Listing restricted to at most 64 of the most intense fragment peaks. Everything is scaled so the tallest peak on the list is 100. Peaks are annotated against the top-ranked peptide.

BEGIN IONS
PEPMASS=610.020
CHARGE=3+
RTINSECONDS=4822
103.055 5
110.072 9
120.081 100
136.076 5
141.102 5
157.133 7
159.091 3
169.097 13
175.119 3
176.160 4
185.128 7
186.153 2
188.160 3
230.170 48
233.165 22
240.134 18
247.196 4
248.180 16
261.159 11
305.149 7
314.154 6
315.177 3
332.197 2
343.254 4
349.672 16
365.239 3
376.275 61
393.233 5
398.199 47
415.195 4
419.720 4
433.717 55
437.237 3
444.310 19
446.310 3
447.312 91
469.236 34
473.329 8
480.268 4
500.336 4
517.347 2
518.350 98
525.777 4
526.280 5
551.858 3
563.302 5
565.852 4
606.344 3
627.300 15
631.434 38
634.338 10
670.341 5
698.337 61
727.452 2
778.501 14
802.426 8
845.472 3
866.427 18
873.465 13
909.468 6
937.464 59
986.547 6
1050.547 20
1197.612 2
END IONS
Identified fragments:
120.081: F immonium
518.350: y3
447.312: y2
698.337: b4
376.275: y1
937.464: b7
230.170: whole tag
631.434: y4
233.165: internal LF-CO
1050.547: b8
240.134: internal APA
866.427: b6
627.300: b3
778.501: y5
873.465: b7-CH4SO
169.097: internal AP
261.159: internal LF
634.338: b4-CH4SO
802.426: b6-CH4SO
185.128: internal AL
157.133: internal AL-CO
986.547: b8-CH4SO
909.468: a7
670.341: a4
141.102: internal AP-CO
393.233: b1
136.076: Y immonium
563.302: b3-CH4SO
480.268: b2
500.336: y3-H2O
365.239: a1
332.197: internal ALF
1197.612: b9
Best candidate: (tmt)-YSM(ox)APAALFLAAK(tmt)
ID confidence: 99%
Also possible: none found
PTMs: a TMT 6/10/11-plex tag on the N-terminus, oxidation on M3 and a TMT 6/10/11-plex tag on K13; Intensity explained: 73%; Organism: Mus musculus

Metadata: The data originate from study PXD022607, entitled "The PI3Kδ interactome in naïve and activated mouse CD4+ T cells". The origin of the sample is Mus musculus. Cleavage enzyme: trypsin. Recorded with HCD fragmentation (instrument: Q Exactive Plus).